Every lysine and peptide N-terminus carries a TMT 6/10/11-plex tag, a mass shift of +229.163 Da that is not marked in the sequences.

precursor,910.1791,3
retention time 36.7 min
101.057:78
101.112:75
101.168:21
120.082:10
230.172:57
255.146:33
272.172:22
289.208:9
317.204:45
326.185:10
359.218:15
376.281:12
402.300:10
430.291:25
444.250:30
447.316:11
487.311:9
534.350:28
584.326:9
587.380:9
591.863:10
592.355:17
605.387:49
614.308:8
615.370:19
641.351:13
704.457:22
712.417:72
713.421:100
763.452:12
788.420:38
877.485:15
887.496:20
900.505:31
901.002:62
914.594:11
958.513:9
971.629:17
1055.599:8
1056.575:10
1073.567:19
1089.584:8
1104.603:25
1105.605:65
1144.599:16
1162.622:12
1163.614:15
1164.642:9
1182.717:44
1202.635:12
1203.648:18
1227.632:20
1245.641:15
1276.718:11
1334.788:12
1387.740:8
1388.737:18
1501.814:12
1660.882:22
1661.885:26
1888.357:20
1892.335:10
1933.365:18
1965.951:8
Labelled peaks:
m/z 230.172: tag ion
m/z 605.387: y_4
m/z 1182.717: y_10
m/z 788.420: b_5
m/z 534.350: y_3
m/z 430.291: y_2-NH3
m/z 704.457: y_5
m/z 887.496: b_6
m/z 1227.632: b_10-H2O
m/z 1144.599: b_9
m/z 1245.641: b_10
m/z 359.218: b_1
m/z 877.485: y_16-NH3²⁺
m/z 641.351: b_4
m/z 376.281: y_1
m/z 914.594: y_7
m/z 447.316: y_2
m/z 120.082: immonium F
m/z 591.863: y_10²⁺
m/z 584.326: b_3
m/z 587.380: y_4-H2O
First choice: EPQGFVADATISTPNGPLVASAK
Est. probability: 0.99
Modifications: only the fixed ones
Chemical formula: C116[13C]8H200N28[15N]2O38
Error: +11.2 ppm
Bonds covered: 14 of 22
Observed mass: 2727.515 Da
Residues the ladder does not order: P2-Q3, A7-A9, I11-T13, P14-G16, P17-L18

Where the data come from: The proteins underwent trypsin digestion. Method used for fragmentation: HCD.